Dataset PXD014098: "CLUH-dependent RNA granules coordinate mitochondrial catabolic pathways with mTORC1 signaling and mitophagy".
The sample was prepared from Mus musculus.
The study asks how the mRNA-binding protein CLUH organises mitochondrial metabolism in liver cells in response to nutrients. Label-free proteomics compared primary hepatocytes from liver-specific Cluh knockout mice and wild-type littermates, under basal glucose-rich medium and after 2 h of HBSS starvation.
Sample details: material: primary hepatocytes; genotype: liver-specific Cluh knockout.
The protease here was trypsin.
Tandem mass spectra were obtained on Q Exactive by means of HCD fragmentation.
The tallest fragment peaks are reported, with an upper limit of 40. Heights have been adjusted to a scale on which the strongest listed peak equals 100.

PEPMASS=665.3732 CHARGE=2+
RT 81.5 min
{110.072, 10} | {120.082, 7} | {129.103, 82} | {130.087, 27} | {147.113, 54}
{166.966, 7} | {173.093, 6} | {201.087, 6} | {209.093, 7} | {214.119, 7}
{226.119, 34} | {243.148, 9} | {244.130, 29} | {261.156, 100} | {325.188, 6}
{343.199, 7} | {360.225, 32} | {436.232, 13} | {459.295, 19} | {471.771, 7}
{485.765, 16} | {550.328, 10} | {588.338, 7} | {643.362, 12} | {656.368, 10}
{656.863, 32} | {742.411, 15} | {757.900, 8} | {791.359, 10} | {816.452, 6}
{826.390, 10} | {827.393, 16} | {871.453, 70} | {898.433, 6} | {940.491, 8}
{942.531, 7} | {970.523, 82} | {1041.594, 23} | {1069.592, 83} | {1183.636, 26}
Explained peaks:
mz,ion
147.113,y1 +K
261.156,y2 +N
360.225,y3 +V
459.295,y4 +V
588.338,y5 +E
550.328,y9²⁺
742.411,b6
871.453,b7 +E
436.232,b7²⁺
970.523,b8 +V
485.765,b8²⁺
1069.592,b9 +V
1183.636,b10 +N
129.103,y1-H2O
130.087,y1-NH3
243.148,y2-H2O
244.130,y2-NH3
343.199,y3-NH3
942.531,a8
1041.594,a9
656.368,prec-H2O²⁺
656.863,prec-NH3²⁺
214.119,internal VN
Leading candidate: TERELLEVVNK
How sure: almost certain, 99%
Modifications: none
Precursor mass error: +1.4 ppm
Bond coverage: 6 of 10
Protein: S-adenosylmethionine synthase isoform type-1 (Mat1a, Q91X83)
Position in protein: 342-352
Observed mass: 1328.732 Da
Order not shown by the fragments: T1-E2, R3-L6